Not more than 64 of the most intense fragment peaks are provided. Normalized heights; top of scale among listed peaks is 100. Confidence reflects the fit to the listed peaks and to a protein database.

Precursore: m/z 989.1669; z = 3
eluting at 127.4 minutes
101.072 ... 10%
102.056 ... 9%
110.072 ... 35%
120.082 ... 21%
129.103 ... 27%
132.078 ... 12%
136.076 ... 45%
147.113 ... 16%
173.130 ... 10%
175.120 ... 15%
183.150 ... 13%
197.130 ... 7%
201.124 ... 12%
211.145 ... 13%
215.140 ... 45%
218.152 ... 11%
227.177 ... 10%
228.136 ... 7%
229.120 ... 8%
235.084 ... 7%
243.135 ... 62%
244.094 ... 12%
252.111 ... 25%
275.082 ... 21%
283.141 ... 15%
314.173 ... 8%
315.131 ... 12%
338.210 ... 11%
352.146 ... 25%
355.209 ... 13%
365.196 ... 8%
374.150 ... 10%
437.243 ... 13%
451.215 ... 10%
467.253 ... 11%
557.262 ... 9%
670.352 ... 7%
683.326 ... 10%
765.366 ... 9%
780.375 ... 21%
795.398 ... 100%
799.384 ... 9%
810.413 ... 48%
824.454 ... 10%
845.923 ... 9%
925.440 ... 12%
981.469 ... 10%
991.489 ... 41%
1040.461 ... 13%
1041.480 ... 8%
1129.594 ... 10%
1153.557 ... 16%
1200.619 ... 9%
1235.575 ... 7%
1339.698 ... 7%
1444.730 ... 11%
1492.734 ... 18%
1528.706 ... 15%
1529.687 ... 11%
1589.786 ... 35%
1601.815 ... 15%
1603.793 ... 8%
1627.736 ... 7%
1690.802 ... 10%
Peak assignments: y1 at 147.113; y2 at 218.152; y3 at 355.209; y8 at 810.413; y9 at 925.440; y10 at 1040.461; y11 at 1153.557; y14 at 1492.734; y15 at 1589.786; y15++ at 795.398; y16++ at 845.923; b2 at 243.135; b7 at 799.384; y1-H2O at 129.103; y2-NH3 at 201.124; b3-H2O at 338.210; b4-H2O at 467.253; a1 at 102.056; a2 at 215.140; internal PL-CO at 183.150; internal PL at 211.145; internal II at 227.177; internal DI at 229.120; internal QD at 244.094; internal IEA at 314.173; internal AQD at 315.131; internal PPLE at 437.243; internal PLELDD at 683.326; immonium Q at 101.072; immonium H at 110.072; immonium Y at 136.076
Putative IDs:
#1 EIIEAQDISIYTPPLELDDPASAEHAK | 90%
Precursor error: +6.2 ppm
Matched intensity: 62%
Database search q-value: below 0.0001
Protein's organism: Candida albicans
Neutral mass: 2964.479 Da

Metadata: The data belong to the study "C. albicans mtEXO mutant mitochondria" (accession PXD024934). Taxonomy: Candida albicans. Experimental condition: material: isolated mitochondria; extract: FASP trypsin digest. Protease used: trypsin. How were the spectra acquired? On LTQ Orbitrap Elite, using HCD.